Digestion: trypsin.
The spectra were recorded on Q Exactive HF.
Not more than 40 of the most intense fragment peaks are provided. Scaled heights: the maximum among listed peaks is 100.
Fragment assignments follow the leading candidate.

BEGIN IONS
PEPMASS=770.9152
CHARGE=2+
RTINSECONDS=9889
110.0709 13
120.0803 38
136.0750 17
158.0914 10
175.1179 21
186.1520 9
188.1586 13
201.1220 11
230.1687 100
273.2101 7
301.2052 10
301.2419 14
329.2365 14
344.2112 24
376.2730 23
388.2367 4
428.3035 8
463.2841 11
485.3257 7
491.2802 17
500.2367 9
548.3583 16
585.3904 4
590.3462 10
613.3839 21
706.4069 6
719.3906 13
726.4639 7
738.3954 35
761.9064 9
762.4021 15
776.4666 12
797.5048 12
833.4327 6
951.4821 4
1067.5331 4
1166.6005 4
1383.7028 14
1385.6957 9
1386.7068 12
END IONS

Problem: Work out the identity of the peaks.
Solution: 175.1179 (y1), 951.4821 (y8), 344.2112 (b1), 491.2802 (b2), 590.3462 (b3), 719.3906 (b4), 833.4327 (b5), 1067.5331 (b7), 1166.6005 (b8), 158.0914 (y1-17), 463.2841 (a2), 761.9064 (parent-18(2+)), 762.4021 (parent-17(2+)), 120.0803 (immonium F), 230.1687 (intact tag)

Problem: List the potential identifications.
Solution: [+229.1629]-NFVENFSVISR (confidence 99%)